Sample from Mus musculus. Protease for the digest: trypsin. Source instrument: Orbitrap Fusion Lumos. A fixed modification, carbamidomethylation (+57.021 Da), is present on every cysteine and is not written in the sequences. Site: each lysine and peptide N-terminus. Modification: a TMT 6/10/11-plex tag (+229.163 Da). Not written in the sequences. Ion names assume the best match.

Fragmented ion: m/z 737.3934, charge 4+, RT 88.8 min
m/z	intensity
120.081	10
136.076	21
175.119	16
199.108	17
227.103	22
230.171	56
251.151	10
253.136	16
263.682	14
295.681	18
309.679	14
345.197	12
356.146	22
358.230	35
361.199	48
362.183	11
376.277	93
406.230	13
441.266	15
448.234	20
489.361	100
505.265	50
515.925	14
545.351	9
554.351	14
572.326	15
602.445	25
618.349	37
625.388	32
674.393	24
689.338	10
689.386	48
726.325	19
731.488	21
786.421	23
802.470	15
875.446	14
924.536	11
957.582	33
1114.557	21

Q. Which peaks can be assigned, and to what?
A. 199.108 (int(EP-28)), 227.103 (int(EP)), 230.171 (cleaved tag), 251.151 (int(HL)), 356.146 (int(EPE)), 358.230 (b1), 376.277 (y1), 441.266 (b2-64), 489.361 (y2), 505.265 (b2), 554.351 (b3-64), 602.445 (y3), 618.349 (b3), 625.388 (b4-64), 689.386 (b4), 731.488 (y4), 802.470 (b5), 924.536 (b7-64), 957.582 (y6)

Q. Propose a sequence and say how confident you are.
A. QM(ox)IAIADENQNHHLEPEEILK
Match confidence: 99%

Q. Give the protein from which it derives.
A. 45 kDa calcium-binding protein (Sdf4, Q61112), residues 320 to 340.

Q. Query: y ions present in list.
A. y1, y2, y3, y4 and y6.